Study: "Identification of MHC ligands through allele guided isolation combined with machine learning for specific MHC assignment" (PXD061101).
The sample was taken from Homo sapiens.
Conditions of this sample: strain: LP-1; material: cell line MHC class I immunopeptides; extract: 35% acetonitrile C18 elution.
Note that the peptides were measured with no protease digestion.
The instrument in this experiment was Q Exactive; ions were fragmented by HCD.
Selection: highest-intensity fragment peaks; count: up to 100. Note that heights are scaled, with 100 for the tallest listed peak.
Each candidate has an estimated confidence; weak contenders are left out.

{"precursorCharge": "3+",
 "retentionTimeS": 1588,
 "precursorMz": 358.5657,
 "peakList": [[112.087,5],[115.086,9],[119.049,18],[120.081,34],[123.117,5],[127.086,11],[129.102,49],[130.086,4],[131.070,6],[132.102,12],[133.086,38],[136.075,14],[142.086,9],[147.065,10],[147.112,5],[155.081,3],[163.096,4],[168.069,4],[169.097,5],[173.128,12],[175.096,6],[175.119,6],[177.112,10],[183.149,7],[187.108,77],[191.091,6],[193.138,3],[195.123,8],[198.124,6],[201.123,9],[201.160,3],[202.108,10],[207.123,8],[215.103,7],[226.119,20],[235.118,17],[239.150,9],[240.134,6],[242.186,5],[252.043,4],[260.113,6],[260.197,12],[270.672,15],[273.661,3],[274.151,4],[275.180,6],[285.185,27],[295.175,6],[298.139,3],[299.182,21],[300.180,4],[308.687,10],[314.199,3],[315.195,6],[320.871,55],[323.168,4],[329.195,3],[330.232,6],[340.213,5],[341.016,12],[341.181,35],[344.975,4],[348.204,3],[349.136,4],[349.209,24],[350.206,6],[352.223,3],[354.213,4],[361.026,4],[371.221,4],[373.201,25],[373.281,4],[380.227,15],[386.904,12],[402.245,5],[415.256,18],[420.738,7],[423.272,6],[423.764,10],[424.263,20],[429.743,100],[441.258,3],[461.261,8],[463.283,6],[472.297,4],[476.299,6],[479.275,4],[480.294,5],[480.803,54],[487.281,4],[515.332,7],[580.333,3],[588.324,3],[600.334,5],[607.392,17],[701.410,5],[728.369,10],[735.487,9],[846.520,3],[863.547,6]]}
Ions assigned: 132.102 y1; 183.149 a2; 242.186 y2-H2O; 260.197 y2; 320.871 y8(3+); 373.281 y3; 423.764 y7-NH3(2+); 463.283 b8-NH3(2+); 480.803 y8(2+); 607.392 y5; 701.410 b6; 735.487 y6; 846.520 y7-NH3; 863.547 y7
Likeliest peptide: LPQKPHLKL [0.90]
Modifications: none; Mass error: -0.4 ppm; Matched intensity: 17%; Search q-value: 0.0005; Species: Homo sapiens; Precursor neutral mass: 1072.675 Da; Order not shown by the fragments: P5-H6